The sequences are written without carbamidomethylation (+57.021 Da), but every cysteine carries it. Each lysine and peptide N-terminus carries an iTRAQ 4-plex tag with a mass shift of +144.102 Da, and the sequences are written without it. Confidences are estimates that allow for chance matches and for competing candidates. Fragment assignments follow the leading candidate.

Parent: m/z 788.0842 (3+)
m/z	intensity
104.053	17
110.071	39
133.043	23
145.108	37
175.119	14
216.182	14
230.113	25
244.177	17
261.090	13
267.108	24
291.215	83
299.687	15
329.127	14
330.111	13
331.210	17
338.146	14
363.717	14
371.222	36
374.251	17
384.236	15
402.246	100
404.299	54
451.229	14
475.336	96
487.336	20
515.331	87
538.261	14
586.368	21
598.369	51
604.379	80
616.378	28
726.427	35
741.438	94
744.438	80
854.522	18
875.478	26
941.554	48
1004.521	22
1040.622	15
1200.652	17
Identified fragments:
ion	m/z
y1 +K	291.22
y2 +L	404.30
y3 +A	475.34
y4 +E	604.38
y5 +H	741.44
y5++	371.22
y6 +I	854.52
y7 +S	941.55
y8 +V	1040.62
y9 +C	1200.65
b1 +V	244.18
b2 +S	331.21
b3 +A	402.25
b4 +L	515.33
b5 +T	616.38
b6 +Q	744.44
b7 +M	875.48
b8 +E	1004.52
y4-H2O	586.37
b3-H2O	384.24
b5-H2O	598.37
b6-H2O	726.43
a1	216.18
a3	374.25
a4	487.34
internal TQ	230.11
internal ME	261.09
internal HE	267.11
internal HEA	338.15
internal IHEA	451.23
imm(M)	104.05
imm(H)	110.07
imm(C(cam))	133.04
intact tag	145.11
Candidate peptides:
1. VSALTQMESACVSIHEALK (confidence 0.99)
Modified residues: only the fixed ones
Elemental formula: C95[13C]6H172N26[15N]2O32S2
Monoisotopic mass: 2361.2276 Da
Error: +1.3 ppm
Protein's organism: Mus musculus
Precursor neutral mass: 2361.231 Da
Order taken from the database: S9-A10

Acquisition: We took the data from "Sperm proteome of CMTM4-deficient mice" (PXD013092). Derived from Mus musculus. Conditions of this sample: material: sperm; itraq mix: Cmtm4 knockout and wild type. The protease used was trypsin. Spectrometer: Q Exactive.